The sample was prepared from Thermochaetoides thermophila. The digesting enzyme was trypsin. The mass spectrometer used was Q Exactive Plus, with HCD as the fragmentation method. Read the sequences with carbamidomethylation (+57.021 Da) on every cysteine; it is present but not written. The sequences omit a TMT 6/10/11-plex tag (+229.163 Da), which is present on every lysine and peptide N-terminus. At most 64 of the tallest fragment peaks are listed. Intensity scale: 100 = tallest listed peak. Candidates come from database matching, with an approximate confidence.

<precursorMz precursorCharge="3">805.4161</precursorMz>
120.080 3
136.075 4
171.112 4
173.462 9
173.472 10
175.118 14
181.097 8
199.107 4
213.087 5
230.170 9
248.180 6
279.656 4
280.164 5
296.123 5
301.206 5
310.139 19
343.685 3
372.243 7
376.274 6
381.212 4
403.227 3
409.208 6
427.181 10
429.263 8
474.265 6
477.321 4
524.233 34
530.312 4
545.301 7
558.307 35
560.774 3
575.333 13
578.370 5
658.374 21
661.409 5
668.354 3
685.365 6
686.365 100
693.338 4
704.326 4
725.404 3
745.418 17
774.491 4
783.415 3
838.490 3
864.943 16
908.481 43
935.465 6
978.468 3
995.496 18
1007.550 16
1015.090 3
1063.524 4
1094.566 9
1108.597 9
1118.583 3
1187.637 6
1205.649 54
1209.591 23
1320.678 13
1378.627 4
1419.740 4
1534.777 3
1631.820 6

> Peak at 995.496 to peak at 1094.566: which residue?
A difference of 99.070 is observed; it matches valine (V), residue mass 99.068.

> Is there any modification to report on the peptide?
No, there is none to report.

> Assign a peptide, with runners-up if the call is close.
{"AAGEQPPDVDPTVYSLAAIDR": "99%"}

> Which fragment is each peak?
175.118  y1
403.227  y3
474.265  y4
545.301  y5
745.418  y7
908.481  y8
1007.550  y9
1108.597  y10
1205.649  y11
1320.678  y12
1419.740  y13
1534.777  y14
1631.820  y15
864.943  y16^2
301.206  b1
372.243  b2
429.263  b3
558.307  b4
686.365  b5
783.415  b6
995.496  b8
1094.566  b9
1209.591  b10
1187.637  y11-H2O
668.354  b5-H2O
978.468  b8-NH3
530.312  a4
658.374  a5
171.112  int(PT-CO)
181.097  int(PT-H2O)
199.107  int(PT)
213.087  int(PD)
310.139  int(PPD)
409.208  int(PPDV)
427.181  int(PDVD)
524.233  int(PPDVD)
136.075  imm(Y)
230.170  cleaved tag

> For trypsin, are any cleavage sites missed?
None present.

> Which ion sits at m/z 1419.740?
The ion observed at m/z 1419.740 is y13. It represents the last 13 residues (VDPTVYSLAAIDR), charge 1+.

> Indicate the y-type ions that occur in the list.
y1, y3, y4, y5, y7, y8, y9, y10, y11, y12, y13, y14, y15 and y16.

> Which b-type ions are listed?
b1, b2, b3, b4, b5, b6, b8, b9 and b10.